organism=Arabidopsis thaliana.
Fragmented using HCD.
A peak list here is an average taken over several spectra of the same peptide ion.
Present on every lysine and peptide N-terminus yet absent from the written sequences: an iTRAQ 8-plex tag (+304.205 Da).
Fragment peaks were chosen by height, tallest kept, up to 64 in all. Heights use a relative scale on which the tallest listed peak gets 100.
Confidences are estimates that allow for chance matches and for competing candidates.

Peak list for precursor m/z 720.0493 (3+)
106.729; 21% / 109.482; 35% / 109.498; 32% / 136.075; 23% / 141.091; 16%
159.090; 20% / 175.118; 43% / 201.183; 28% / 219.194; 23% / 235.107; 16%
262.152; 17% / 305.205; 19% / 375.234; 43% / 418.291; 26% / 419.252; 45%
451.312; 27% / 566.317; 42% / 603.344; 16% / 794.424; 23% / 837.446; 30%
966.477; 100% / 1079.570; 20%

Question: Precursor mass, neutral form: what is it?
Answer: The neutral mass is 2157.126 Da, from (m/z − 1.00728) × 3.

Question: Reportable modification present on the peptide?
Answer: No, nothing to report.

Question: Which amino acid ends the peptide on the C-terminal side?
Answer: It is arginine (R).

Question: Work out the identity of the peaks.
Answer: y1 +R (175.118), y2 +S (262.152), y3 +L (375.234), y5 +LD (603.344), y7 +SF (837.446), b1 +N (419.252), b2 +F (566.317), b4 +LD (794.424), b6 +GD (966.477), b7 +L (1079.570), internal SF (235.107)

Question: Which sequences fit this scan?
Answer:
- NFLDGDLIESFLDLSR (near certain)

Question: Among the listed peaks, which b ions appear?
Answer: b1, b2, b4, b6 and b7.

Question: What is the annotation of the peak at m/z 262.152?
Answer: That's y2 at m/z 262.152, in other words the last 2 residues (SR), charge 1+.

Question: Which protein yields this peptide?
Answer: DNA damage-binding protein 1a (DDB1A, Q9M0V3), residues 1045 to 1060.